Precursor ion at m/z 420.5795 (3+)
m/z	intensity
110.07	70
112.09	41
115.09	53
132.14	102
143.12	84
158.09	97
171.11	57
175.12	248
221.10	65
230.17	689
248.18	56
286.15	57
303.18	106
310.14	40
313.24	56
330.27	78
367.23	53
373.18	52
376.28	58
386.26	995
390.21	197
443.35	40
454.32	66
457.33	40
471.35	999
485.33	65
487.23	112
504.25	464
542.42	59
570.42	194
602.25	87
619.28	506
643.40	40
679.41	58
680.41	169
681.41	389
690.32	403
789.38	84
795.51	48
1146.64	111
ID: LK[TMT6plex]VADNSGAR [99%]
Modified residues: a TMT 6/10/11-plex tag on K2
Chemical formula: C50[13C]4H95N16[15N]O17
Precursor error: -2.4 ppm
Intensity explained: 68%
Bond coverage: 8 of 9
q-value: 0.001
From protein: Large ribosomal subunit protein uL14 (rplN, Q99S31)
Residues: 8-17
Taxon: Staphylococcus aureus
Stretches of unproven order: G8-A9
Interpreted peaks: 175.12 -> y1; 303.18 -> y3; 390.21 -> y4; 504.25 -> y5; 619.28 -> y6; 310.14 -> y6^2; 690.32 -> y7; 789.38 -> y8; 1146.64 -> y9; 471.35 -> b2; 570.42 -> b3; 158.09 -> y1-17; 286.15 -> y3-17; 373.18 -> y4-17; 487.23 -> y5-17; 602.25 -> y6-17; 454.32 -> b2-17; 443.35 -> a2; 542.42 -> a3; 143.12 -> internal-VA-28; 171.11 -> internal-VA; 457.33 -> internal-K[TMT6plex]V; 643.40 -> internal-K[TMT6plex]VAD; 112.09 -> immonium R-17; 230.17 -> intact tag

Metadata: Species: Staphylococcus aureus. Sample conditions: tmt mix: ticagrelor doses and temperatures (2D thermal proteome profiling). Digestion protease: trypsin. MS/MS acquired on Q Exactive.